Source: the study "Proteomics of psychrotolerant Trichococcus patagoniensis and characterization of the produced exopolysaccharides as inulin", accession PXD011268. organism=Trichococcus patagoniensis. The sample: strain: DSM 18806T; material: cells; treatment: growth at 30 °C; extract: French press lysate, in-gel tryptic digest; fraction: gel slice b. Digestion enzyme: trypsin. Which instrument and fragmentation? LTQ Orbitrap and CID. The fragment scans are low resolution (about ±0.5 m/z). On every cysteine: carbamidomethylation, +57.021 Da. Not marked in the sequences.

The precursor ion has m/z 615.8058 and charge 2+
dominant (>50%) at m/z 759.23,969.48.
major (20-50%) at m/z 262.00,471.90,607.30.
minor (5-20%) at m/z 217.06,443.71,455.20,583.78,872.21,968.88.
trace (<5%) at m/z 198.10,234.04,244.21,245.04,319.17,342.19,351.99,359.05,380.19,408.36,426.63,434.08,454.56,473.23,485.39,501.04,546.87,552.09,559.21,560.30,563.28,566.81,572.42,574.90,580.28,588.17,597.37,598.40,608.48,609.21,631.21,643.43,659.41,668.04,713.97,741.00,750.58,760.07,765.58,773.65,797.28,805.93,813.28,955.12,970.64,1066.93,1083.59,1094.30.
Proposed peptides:
- M[Oxidation]NPIPVEGTEK (very strong, 99%)
Molecular formula: C52H87N13O19S
Precursor error: +0.7 ppm
Matched intensity: 64%
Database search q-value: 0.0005
Species: Trichococcus patagoniensis
Peak identities: y9 = 969.48; y7 = 759.23; b4 = 471.90; b2 = 262.00; b4-NH3 = 455.20; y8 = 872.21; b7 = 797.28; y10 = 1083.59; b2-NH3 = 245.04; y9^2 = 485.39; y7^2 = 380.19; y9 isotope = 970.64; y7 isotope = 760.07